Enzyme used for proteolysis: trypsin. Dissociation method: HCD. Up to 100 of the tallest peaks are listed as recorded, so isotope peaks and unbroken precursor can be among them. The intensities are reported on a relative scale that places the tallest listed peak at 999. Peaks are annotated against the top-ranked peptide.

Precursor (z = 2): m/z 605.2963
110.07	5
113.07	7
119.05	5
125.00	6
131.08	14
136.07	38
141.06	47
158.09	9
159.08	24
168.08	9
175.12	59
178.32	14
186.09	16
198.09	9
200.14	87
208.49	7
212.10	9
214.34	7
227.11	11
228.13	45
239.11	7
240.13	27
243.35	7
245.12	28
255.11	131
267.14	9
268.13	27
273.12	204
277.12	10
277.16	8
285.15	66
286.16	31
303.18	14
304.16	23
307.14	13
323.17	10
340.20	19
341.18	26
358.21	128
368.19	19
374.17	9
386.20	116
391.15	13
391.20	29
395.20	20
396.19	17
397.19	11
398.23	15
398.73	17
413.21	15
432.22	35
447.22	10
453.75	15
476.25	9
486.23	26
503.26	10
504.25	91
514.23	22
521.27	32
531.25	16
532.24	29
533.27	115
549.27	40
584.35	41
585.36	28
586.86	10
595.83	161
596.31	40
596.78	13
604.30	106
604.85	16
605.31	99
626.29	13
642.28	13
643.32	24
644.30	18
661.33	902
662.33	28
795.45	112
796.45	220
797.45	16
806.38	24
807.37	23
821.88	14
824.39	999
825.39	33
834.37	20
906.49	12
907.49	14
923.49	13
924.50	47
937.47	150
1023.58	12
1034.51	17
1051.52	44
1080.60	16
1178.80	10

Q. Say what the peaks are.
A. 175.12: y1 +R; 304.16: y2 +E; 432.22: y3 +Q; 533.27: y4 +T; 661.33: y6 +GA; 824.39: y7 +Y; 937.47: y8 +L; 1051.52: y9 +N; 159.08: b2 +GT; 273.12: b3 +N; 386.20: b4 +L; 549.27: b5 +Y; 158.09: y1-NH3; 643.32: y6-H2O; 644.30: y6-NH3; 806.38: y7-H2O; 807.37: y7-NH3; 141.06: b2-H2O; 255.11: b3-H2O; 368.19: b4-H2O; 531.25: b5-H2O; 532.24: b5-NH3; 131.08: a2; 245.12: a3; 358.21: a4; 521.27: a5; 596.78: precursor-NH3++; 200.14: internal NL-CO; 228.13: internal NL; 391.20: internal NLY; 136.07: immonium Y; 662.33: y6 isotope; 825.39: y7 isotope

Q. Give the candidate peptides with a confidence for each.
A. {"GTNLYGATQER": "99%"}

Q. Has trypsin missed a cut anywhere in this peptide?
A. Missed sites: 0.

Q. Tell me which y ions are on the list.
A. y1, y2, y3, y4, y6, y7, y8 and y9.

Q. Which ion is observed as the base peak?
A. m/z 824.39 is labelled y7, which refers to the last 7 residues (YGATQER), charge 1+.